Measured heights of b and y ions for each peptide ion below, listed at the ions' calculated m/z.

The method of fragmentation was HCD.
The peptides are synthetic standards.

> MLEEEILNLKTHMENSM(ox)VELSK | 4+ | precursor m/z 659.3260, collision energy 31
147.113:75 = y1
234.145:47 = y2
245.132:83 = b2
347.229:38 = y3
374.174:13 = b3
476.271:41 = y4
528.270:8 = b13^3
630.654:11 = y16^3
660.800:9 = y11^2
668.348:9 = y17^3
722.375:15 = y6
726.382:8 = b12^2
754.377:20 = y19^3
775.371:32 = y13^2
797.391:36 = y20^3
809.407:17 = y7
831.913:32 = y14^2
835.085:21 = y21^3
856.423:7 = b14^2
888.935:72 = y15^2
923.450:41 = y8
945.477:100 = y16^2
1002.019:27 = y17^2
1052.493:23 = y9
1066.540:18 = y18^2
1131.061:17 = y19^2
1183.533:15 = y10
1195.583:8 = y20^2
1320.592:13 = y11

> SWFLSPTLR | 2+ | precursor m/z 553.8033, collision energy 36
175.119:11 = y1
274.119:65 = b2
287.171:1 = y5^2
288.203:3 = y2
389.251:1 = y3
421.187:8 = b3
486.303:23 = y4
534.271:1 = b4
573.336:49 = y5
686.420:51 = y6
833.488:100 = y7

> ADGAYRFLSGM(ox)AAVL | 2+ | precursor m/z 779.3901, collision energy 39
132.102:10 = y1
187.071:29 = b2
231.170:32 = y2
244.093:44 = b3
315.130:14 = b4
447.727:3 = b8^2
478.193:2 = b5
491.243:5 = b9^2
519.754:11 = b10^2
593.271:7 = b11^2
634.294:31 = b6
777.417:7 = y8
781.363:19 = b7
894.447:35 = b8
981.479:19 = b9
1038.500:100 = b10
1185.536:19 = b11
1256.573:7 = b12
1327.610:5 = b13

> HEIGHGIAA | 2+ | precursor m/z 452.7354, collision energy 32
161.092:8 = y2
267.109:8 = b2
274.176:1 = y3
287.640:34 = b5^2
316.151:100 = b6^2
372.693:19 = b7^2
380.193:2 = b3
408.212:10 = b8^2
437.214:5 = b4
468.257:2 = y5
525.278:1 = y6
574.273:4 = b5
631.295:25 = b6
638.362:2 = y7
744.379:2 = b7
767.405:2 = y8

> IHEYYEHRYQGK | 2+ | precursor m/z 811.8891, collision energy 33
204.134:6 = y2
251.150:100 = b2
332.193:3 = y3
380.193:70 = b3
495.256:6 = y4
540.765:3 = y8^2
543.256:11 = b4
622.296:4 = y9^2
646.296:3 = b9^2
651.357:13 = y5
686.818:20 = y10^2
706.320:6 = b5
710.326:8 = b10^2
738.836:6 = b11^2
755.347:89 = y11^2
788.416:41 = y6
835.362:8 = b6
917.459:29 = y7
972.421:3 = b7
1080.522:43 = y8
1128.522:3 = b8
1243.585:76 = y9
1372.628:93 = y10

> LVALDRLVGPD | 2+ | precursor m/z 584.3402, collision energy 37
134.045:1 = y1
213.160:44 = b2
231.098:33 = y2
284.197:12 = b3
288.119:26 = y3
387.187:2 = y4
397.281:1 = b4
442.745:1 = y8^2
500.271:1 = y5
512.308:1 = b5
656.373:14 = y6
668.409:15 = b6
771.400:19 = y7
781.493:6 = b7
880.561:10 = b8
884.484:23 = y8
937.583:7 = b9
955.521:100 = y9
1054.589:9 = y10

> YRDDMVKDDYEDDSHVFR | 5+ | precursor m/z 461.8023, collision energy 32
175.119:52 = y1
275.616:9 = b4^2
279.661:68 = y4^2
320.172:10 = b2
322.187:79 = y2
323.177:64 = y5^2
341.137:8 = b5^2
380.690:31 = y6^2
421.256:100 = y3
438.204:91 = y7^2
502.725:17 = y8^2
509.223:6 = y12^3
512.232:27 = b8^2
542.246:7 = y13^3
550.226:99 = b4
554.219:4 = b13^3
558.315:38 = y4
569.745:91 = b9^2
584.257:5 = y9^2
645.347:28 = y5
651.277:14 = b10^2
681.266:51 = b5
699.284:10 = y11^2
760.374:9 = y6
763.331:5 = y12^2
780.334:57 = b6
875.401:12 = y7
908.429:5 = b7
1004.443:6 = y8
1023.456:5 = b8

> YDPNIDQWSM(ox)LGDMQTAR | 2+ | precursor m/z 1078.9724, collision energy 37
175.119:98 = y1
246.156:46 = y2
279.098:9 = b2
347.204:39 = y3
475.262:51 = y4
490.193:41 = b4
603.277:45 = b5
606.303:79 = y5
718.304:14 = b6
778.351:54 = y7
891.435:35 = y8
1038.471:38 = y9
1125.503:100 = y10
1311.582:49 = y11
1439.641:16 = y12
1554.667:10 = y13

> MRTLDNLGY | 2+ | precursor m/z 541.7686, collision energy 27
182.081:85 = y1
239.103:91 = y2
288.149:3 = b2
309.157:1 = b5^2
352.187:7 = y3
366.179:11 = b6^2
389.197:1 = b3
422.721:10 = b7^2
451.232:7 = b8^2
466.230:1 = y4
502.281:6 = b4
581.257:1 = y5
617.308:20 = b5
694.341:1 = y6
731.350:91 = b6
844.435:100 = b7
901.456:88 = b8

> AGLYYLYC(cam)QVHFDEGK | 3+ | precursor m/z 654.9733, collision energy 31
129.066:12 = b2
147.113:34 = y1
204.134:46 = y2
242.150:100 = b3
298.140:5 = y5^2
333.177:46 = y3
405.213:23 = b4
448.204:30 = y4
560.248:28 = y9^2
568.277:12 = b5
595.272:51 = y5
641.780:63 = y10^2
698.322:52 = y11^2
732.331:87 = y6
779.853:48 = y12^2
831.400:46 = y7
861.385:19 = y13^2
959.458:22 = y8
1119.489:28 = y9
1282.552:27 = y10
1395.636:8 = y11

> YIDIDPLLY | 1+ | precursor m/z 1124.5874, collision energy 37
182.081:10 = y1
277.155:52 = b2
295.165:38 = y2
392.182:100 = b3
408.249:2 = y3
505.302:9 = y4
620.293:7 = b5
717.345:5 = b6
830.429:3 = b7

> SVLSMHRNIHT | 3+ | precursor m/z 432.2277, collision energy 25
120.066:1 = y1
187.108:20 = b2
242.629:1 = y4^2
257.124:7 = y2
300.192:1 = b3
320.680:1 = y5^2
387.224:1 = b4
389.209:4 = y6^2
406.216:1 = b7^2
454.730:6 = y7^2
463.237:1 = b8^2
484.251:1 = y4
498.246:28 = y8^2
518.264:1 = b5
519.779:1 = b9^2
554.788:100 = y9^2
588.309:1 = b10^2
604.322:3 = y10^2
640.353:1 = y5
777.411:2 = y6
908.452:1 = y7
995.484:1 = y8
1038.551:1 = b9

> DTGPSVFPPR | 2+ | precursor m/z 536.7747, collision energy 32
175.119:10 = y1
217.082:9 = b2
272.172:7 = y2
274.103:1 = b3
369.224:72 = y3
371.156:1 = b4
400.227:30 = y7^2
428.737:4 = y8^2
458.188:1 = b5
516.293:100 = y4
557.257:3 = b6
615.361:28 = y5
702.393:36 = y6
704.325:1 = b7
799.446:27 = y7
856.468:34 = y8

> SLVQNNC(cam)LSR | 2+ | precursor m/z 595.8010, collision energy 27
175.119:9 = y1
201.123:97 = b2
262.151:23 = y2
300.192:30 = b3
325.158:1 = y5^2
375.235:9 = y3
428.250:6 = b4
446.209:35 = y7^2
495.743:75 = y8^2
535.266:17 = y4
542.293:4 = b5
552.285:6 = y9^2
649.309:27 = y5
763.352:88 = y6
816.367:3 = b7
891.410:100 = y7
990.479:44 = y8